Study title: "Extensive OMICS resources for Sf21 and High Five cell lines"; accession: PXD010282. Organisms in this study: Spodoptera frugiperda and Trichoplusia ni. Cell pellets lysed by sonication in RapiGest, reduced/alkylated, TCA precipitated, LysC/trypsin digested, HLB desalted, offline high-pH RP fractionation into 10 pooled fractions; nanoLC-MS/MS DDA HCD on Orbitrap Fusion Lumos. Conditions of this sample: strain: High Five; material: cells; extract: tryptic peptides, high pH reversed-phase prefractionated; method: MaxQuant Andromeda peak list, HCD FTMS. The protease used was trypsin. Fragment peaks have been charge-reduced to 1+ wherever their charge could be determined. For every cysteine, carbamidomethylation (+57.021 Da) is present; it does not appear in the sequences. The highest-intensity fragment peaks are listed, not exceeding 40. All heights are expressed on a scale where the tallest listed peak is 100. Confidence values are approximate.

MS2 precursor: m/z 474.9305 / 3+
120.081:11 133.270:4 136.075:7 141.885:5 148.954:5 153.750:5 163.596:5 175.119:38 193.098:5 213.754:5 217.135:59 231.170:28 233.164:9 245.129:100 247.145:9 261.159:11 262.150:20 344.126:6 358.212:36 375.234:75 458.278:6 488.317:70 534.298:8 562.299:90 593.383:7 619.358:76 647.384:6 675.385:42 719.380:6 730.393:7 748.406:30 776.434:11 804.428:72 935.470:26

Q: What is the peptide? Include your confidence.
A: RLYELEMLLSR
Match confidence: 99%

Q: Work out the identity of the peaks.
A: 136.08 immonium Y, 175.12 y1+, 217.14 b3++, 245.13 y2-NH3+, 262.15 y2+, 358.21 y3-NH3+, 375.23 y3+, 488.32 y4+, 562.30 b4+, 619.36 y5+, 647.38 a5+, 675.39 b5+, 730.39 y6-H2O+, 748.41 y6+, 776.43 a6+, 804.43 b6+, 935.47 b7+

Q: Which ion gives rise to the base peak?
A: The ion observed at m/z 245.129 is y2-NH3+. It represents the last 2 residues (SR), charge 1+ after loss of ammonia.

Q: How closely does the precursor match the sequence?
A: The error is -0.3 ppm relative to the theoretical m/z of 474.9306.